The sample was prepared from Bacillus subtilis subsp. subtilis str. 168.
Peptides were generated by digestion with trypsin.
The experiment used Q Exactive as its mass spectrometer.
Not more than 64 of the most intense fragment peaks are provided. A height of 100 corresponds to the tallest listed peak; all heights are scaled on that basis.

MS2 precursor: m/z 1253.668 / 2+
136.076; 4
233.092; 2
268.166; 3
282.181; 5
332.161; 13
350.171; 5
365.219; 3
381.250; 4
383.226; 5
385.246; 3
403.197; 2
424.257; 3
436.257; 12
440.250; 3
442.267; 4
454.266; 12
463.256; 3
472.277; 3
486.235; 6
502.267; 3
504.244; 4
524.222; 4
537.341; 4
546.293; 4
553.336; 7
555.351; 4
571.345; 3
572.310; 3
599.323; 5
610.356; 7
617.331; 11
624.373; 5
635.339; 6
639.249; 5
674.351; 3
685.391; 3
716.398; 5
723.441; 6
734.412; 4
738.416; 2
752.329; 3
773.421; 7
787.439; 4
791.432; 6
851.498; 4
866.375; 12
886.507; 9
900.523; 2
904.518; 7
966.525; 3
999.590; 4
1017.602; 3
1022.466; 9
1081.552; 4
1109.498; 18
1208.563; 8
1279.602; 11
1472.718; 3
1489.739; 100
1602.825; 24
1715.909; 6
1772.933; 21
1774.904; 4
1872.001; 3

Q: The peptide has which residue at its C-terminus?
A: The residue is lysine (K).

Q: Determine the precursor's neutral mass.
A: Using (m/z − 1.00728) × 2, the mass is 2505.321 Da.

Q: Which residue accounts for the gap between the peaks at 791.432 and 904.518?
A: Observed difference: 113.086. Matching residue: leucine or isoleucine (L/I). Residue mass: 113.084.

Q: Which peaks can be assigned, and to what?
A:
m/z 524.222: y(4)
m/z 639.249: y(5)
m/z 752.329: y(6)
m/z 866.375: y(7)
m/z 1022.466: y(9)
m/z 1109.498: y(10)
m/z 1208.563: y(11)
m/z 1279.602: y(12)
m/z 1489.739: y(14)
m/z 1602.825: y(15)
m/z 1715.909: y(16)
m/z 1772.933: y(17)
m/z 1872.001: y(18)
m/z 350.171: b(3)
m/z 463.256: b(4)
m/z 635.339: b(6)
m/z 734.412: b(7)
m/z 791.432: b(8)
m/z 904.518: b(9)
m/z 1017.602: b(10)
m/z 1472.718: y(14)-NH3
m/z 233.092: b(2)-H2O
m/z 332.161: b(3)-H2O
m/z 546.293: b(5)-H2O
m/z 617.331: b(6)-H2O
m/z 716.398: b(7)-H2O
m/z 773.421: b(8)-H2O
m/z 886.507: b(9)-H2O
m/z 999.590: b(10)-H2O
m/z 282.181: internal PIA
m/z 381.250: internal GLLP
m/z 385.246: internal VLTA
m/z 136.076: Y immonium

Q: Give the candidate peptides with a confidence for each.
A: YSVLTAVGLLPIAVSGVNIDDMMK, high

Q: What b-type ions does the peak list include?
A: b3, b4, b6, b7, b8, b9 and b10.

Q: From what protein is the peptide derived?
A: Glucose-6-phosphate isomerase (pgi, P80860), residues 208 to 231.

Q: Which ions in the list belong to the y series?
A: y4, y5, y6, y7, y9, y10, y11, y12, y14, y15, y16, y17 and y18.